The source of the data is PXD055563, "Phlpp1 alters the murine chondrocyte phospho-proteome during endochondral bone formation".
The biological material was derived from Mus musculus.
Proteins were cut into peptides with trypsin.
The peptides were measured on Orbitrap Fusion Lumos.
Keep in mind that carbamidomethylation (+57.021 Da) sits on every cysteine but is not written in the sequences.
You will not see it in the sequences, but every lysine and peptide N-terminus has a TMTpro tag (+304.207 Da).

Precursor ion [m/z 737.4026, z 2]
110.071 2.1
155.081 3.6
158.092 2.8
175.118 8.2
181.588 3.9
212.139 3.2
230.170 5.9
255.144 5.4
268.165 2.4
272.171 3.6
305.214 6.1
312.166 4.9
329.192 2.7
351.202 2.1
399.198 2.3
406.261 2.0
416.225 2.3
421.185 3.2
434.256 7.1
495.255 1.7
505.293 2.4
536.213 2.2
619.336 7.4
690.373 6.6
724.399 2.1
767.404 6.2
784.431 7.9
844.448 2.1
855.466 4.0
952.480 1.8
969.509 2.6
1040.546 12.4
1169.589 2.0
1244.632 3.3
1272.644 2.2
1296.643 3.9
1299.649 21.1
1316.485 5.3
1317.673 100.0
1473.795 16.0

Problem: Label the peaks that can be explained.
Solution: 175.118 = y1, 272.171 = y2, 329.192 = y3, 416.225 = y4, 784.431 = y8, 855.466 = y9, 969.509 = y10, 1040.546 = y11, 434.256 = b1, 505.293 = b2, 619.336 = b3, 690.373 = b4, 844.448 = b6, 158.092 = y1-17, 255.144 = y2-17, 312.166 = y3-17, 399.198 = y4-17, 767.404 = y8-17, 952.480 = y10-17, 406.261 = a1, 1473.795 = parent, 268.165 = int(PGL), 305.214 = cleaved tag

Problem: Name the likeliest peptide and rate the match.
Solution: EANAPGLTSGPR
Certainty: near certain